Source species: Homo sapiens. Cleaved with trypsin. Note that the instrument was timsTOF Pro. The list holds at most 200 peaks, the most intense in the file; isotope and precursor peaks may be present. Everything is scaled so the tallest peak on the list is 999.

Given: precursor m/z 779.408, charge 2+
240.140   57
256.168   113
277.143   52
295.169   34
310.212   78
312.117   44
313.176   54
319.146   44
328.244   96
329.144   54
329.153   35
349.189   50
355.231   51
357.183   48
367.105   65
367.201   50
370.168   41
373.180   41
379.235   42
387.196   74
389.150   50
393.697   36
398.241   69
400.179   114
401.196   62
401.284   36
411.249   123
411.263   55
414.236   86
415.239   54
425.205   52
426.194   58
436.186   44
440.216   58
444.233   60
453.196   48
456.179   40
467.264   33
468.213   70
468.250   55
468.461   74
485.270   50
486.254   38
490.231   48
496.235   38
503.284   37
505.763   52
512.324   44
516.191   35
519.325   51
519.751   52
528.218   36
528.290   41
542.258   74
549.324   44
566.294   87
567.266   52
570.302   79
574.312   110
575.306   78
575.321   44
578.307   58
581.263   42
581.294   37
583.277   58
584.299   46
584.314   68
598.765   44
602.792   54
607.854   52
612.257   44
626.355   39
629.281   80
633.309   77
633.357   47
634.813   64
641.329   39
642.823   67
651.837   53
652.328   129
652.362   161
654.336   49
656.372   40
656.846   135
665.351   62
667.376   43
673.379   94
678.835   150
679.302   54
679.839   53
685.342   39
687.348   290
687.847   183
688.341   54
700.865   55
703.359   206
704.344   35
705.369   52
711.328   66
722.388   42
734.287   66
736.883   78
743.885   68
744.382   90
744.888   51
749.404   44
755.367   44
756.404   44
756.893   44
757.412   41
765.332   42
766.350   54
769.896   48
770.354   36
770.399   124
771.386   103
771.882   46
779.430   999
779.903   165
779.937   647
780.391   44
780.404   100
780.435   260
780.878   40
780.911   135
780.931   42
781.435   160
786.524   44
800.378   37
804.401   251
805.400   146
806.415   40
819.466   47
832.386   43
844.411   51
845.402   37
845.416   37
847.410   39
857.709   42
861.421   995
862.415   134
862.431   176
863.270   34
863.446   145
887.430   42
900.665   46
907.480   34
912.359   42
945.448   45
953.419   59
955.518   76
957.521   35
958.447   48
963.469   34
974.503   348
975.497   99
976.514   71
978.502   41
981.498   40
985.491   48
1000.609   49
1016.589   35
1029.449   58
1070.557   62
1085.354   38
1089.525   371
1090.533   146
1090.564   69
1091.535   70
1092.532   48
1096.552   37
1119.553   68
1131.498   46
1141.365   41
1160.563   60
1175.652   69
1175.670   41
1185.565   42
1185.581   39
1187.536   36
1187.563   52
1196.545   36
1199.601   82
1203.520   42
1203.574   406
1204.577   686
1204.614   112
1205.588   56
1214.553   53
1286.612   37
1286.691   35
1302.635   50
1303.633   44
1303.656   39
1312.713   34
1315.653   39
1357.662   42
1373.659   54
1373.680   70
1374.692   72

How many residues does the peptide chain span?
14 residues in total.

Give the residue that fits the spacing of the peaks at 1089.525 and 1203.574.
They sit 114.049 apart, and that matches asparagine (N) (residue mass 114.043).

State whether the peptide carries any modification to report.
None.

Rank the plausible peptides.
AIAVNDLGTEYVHR (confidence 99%)

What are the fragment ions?
b3 256.168, internal VND 329.144, b4 355.231, internal IAVN 398.241, y3 411.249, b6-H2O 566.294, y4 574.312, b6 584.314, y11-H2O++ 642.823, y11++ 651.837, y12-NH3++ 678.835, y5-H2O 685.342, y12++ 687.348, y12++ M+1 687.847, y5 703.359, y13++ 743.885, y13++ M+1 744.382, y13++ M+2 744.888, prec-H2O++ 770.399, y6 804.401, y6 M+1 805.400, y7-NH3 844.411, y7-NH3 M+1 845.416, y7 861.421, y7 M+1 862.431, y8 974.503, y9 1089.525, y9 M+1 1090.533, y9 M+2 1091.535, y9 M+3 1092.532, y10-H2O 1185.565, y10 1203.574, y11 1302.635, y11 M+1 1303.633, y12 1373.680, y12 M+1 1374.692